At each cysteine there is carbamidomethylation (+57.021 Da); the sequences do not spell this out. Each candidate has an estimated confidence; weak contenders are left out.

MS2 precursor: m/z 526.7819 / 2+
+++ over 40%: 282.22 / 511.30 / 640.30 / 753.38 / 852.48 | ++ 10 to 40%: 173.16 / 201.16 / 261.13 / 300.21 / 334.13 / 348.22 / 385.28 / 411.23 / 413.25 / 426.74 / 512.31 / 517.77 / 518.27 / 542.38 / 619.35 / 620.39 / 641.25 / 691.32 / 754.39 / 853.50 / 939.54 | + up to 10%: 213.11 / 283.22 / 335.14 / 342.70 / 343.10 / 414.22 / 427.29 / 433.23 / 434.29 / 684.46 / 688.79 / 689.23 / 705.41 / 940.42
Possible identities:
* LSVLEYSGGK, 99%
Modifications: none
Elemental formula: C47H77N11O16
Precursor error: -5.4 ppm
Matched intensity: 82%
Cleavages seen: 7 of 9
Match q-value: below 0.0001
Observed mass: 1051.549 Da
Annotation: 173.16 = a2, 201.16 = b2, 261.13 = y3, 282.22 = b3-H2O, 300.21 = b3, 348.22 = y4, 385.28 = a4, 413.25 = b4, 414.22 = b4 13C, 426.74 = y8++, 511.30 = y5, 512.31 = y5 13C, 517.77 = precursor-H2O++, 542.38 = b5, 640.30 = y6, 641.25 = y6 13C, 705.41 = b6, 753.38 = y7, 754.39 = y7 13C, 852.48 = y8, 853.50 = y8 13C, 939.54 = y9, 940.42 = y9 13C

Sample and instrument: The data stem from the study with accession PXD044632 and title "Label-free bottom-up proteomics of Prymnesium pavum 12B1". Taxon: Prymnesium parvum. Proteins were cut into peptides with trypsin. MS2 spectra: CID, acquired on Orbitrap Fusion. Fragment masses are of low resolution, good to about 0.5 m/z.